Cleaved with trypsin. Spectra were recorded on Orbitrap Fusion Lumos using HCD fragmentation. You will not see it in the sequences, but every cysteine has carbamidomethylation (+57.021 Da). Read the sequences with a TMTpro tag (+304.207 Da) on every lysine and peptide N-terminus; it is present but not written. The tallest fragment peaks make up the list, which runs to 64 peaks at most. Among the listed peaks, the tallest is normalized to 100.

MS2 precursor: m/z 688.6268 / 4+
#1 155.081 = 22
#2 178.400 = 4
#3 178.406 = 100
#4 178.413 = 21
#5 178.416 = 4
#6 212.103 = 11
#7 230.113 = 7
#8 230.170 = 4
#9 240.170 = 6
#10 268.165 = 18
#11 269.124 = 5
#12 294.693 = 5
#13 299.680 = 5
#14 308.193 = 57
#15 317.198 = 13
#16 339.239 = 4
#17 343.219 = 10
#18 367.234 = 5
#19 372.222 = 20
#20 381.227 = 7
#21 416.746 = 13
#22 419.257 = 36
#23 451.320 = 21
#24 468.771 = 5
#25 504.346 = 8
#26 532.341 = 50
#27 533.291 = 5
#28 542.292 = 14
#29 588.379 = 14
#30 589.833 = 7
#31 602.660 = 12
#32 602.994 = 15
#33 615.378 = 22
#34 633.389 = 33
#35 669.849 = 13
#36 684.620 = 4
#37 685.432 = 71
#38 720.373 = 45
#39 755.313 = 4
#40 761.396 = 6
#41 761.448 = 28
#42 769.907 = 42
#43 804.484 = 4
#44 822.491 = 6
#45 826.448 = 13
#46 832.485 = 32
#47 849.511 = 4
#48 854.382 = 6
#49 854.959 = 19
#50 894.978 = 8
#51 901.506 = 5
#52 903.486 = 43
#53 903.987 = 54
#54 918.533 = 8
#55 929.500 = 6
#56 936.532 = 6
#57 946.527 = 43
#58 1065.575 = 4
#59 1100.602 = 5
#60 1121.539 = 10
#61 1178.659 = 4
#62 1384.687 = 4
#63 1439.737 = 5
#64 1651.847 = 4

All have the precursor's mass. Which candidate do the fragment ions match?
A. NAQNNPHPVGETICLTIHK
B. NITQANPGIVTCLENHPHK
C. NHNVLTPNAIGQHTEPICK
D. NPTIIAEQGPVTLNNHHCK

Option: B; peptide: NITQANPGIVTCLENHPHK.

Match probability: 0.99
Fragment ions: 155.081 [internal-PG], 212.103 [internal-NP], 230.113 [internal-TQ], 268.165 [internal-PGI], 269.124 [internal-NPG], 294.693 [y2++], 343.219 [y3++], 367.234 [internal-PGIV], 419.257 [b1], 451.320 [y1], 468.771 [y5++], 504.346 [a2], 532.341 [b2], 533.291 [y6++], 588.379 [y2], 589.833 [y7++], 602.660 [y13+++], 602.994 [y13+++ iso1], 615.378 [b3-H2O], 633.389 [b3], 669.849 [y8++], 685.432 [y3], 720.373 [y9++], 761.396 [y10-NH3++], 761.448 [b4], 769.907 [y10++], 804.484 [y4-H2O], 822.491 [y4], 826.448 [y11++], 832.485 [b5], 854.959 [y12++], 894.978 [y13-NH3++], 903.486 [y13++], 903.987 [y13++ iso1], 918.533 [a6], 929.500 [b6-NH3], 936.532 [y5], 946.527 [b6], 1065.575 [y6], 1100.602 [b8], 1178.659 [y7], 1439.737 [y9]